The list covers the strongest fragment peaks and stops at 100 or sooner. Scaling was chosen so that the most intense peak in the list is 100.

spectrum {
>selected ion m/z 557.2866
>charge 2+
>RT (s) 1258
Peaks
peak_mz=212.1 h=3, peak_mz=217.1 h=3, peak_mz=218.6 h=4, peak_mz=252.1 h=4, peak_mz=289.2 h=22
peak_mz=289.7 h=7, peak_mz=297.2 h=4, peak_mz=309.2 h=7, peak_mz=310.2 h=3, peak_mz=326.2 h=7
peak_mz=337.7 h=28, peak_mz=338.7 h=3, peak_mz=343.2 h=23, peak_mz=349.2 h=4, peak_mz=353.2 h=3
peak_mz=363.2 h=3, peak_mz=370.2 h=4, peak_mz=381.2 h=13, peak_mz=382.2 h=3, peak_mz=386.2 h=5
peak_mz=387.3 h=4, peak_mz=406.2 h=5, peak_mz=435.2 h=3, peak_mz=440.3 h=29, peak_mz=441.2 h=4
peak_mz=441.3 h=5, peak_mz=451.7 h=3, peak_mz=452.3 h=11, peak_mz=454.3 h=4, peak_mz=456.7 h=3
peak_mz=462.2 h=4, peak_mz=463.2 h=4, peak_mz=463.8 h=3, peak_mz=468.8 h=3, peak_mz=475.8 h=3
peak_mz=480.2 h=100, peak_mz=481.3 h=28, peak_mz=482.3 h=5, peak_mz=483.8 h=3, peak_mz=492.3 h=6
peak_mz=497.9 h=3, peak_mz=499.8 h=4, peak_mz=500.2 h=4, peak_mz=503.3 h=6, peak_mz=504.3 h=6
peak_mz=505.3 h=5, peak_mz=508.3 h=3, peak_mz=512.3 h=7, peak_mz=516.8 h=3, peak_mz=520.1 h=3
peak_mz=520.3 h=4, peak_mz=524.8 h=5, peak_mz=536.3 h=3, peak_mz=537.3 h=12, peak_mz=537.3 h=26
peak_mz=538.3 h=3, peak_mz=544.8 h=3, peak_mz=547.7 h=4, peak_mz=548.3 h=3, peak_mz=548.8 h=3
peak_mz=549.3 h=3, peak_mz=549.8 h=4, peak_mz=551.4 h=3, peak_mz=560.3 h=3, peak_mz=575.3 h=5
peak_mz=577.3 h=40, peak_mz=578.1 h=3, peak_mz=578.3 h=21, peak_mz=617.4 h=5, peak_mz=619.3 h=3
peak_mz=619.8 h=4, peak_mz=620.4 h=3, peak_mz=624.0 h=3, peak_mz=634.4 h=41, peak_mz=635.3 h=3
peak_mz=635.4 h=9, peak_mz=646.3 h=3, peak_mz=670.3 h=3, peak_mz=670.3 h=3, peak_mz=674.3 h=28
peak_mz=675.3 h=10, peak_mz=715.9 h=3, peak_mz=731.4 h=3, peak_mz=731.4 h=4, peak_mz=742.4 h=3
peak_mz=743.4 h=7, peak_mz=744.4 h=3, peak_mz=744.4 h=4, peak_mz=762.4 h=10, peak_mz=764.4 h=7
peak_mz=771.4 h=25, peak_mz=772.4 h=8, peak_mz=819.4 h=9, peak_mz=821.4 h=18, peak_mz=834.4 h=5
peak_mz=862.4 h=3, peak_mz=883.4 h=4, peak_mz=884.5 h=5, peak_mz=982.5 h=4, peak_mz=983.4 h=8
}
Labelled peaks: 343.2 (y3+), 440.3 (y4+), 537.3 (y5+), 634.4 (y6+), 252.1 (b2+), 381.2 (b3+), 480.2 (b4+), 577.3 (b5+), 289.2 (b5++), 674.3 (b6+), 337.7 (b6++), 771.4 (b7+), 982.5 (b9+), 326.2 (y3-NH3+), 520.3 (y5-NH3+), 617.4 (y6-NH3+), 363.2 (b3-H2O+), 462.2 (b4-H2O+), 463.2 (b4-NH3+), 560.3 (b5-NH3+), 353.2 (a3+), 452.3 (a4+), 382.2 (b3+ 13C), 441.2 (y4+ 13C), 481.3 (b4+ 13C), 538.3 (y5+ 13C), 635.3 (y6+ 13C), 675.3 (b6+ 13C), 772.4 (b7+ 13C)
Interpretation: HNEVPPPPNL [almost certain, 99%]
Formula: C50H76N14O15 | Error: -2.5 ppm | Bond coverage: 7 of 9 | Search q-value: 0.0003 | Source protein: Interleukin enhancer-binding factor 3 (ILF3, Q12906) | Residues: 630-639 | Species: Homo sapiens | Observed mass: 1112.559 Da

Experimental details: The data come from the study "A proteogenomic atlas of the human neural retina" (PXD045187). Species of origin: Homo sapiens. Conditions of this sample: material: neural retina; clinical group: healthy (no visual impairment). Proteolysis was carried out with chymotrypsin. Instrument: timsTOF Pro 2. Fragments were measured at unit resolution, so match them within 0.5 m/z.